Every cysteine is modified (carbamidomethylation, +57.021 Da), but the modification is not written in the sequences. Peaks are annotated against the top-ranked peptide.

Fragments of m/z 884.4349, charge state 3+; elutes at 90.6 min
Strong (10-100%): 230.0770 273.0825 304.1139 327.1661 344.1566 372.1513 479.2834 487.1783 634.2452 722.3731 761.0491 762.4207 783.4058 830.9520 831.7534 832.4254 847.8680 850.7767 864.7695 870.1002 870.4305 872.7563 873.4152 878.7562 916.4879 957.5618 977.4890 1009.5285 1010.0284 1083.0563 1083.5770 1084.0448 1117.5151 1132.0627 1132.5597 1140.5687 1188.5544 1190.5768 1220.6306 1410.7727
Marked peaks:
- 1010.0284: y18^2 isotope
- 916.4879: y17^2
- 957.5618: y9
- 1140.5687: y20^2
- 273.0825: b2
- 487.1783: b4
- 1009.5285: y18^2
- 878.7562: prec-NH3^3
- 372.1513: b3
- 1083.0563: y19^2
- 831.7534: y22^3
- 1132.5597: y20-NH3^2 isotope
- 344.1566: a3
- 634.2452: b5
- 830.9520: y15^2
- 479.2834: y9^2
- 1132.0627: y20-NH3^2
- 762.4207: y14^2
- 847.8680: b14^2
Proposed sequence: [+43.0058]-DNVDFWGNHLTQSHPEVLGTTIK (good, 90%)
Formula: C117H175N33O38
Monoisotopic mass: 2650.2776 Da
Error: +2.0 ppm
Explained intensity: 65%
Source protein: Zinc finger protein 518A (ZNF518A, Q6AHZ1)
Observed mass: 2650.283 Da
Stretches of unproven order: G7-N8, L10-H14, P15-K23

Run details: Sampled organism(s): Homo sapiens. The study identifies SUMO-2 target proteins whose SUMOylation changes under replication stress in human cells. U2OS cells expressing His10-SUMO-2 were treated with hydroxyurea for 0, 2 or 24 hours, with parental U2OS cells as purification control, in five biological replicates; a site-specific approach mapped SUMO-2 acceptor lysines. Sample details: strain: U2OS; treatment: hydroxyurea; time: 2 h; extract: His10-SUMO-2 conjugate purification (denaturing). The proteins underwent trypsin digestion. Peptide fragmentation: HCD.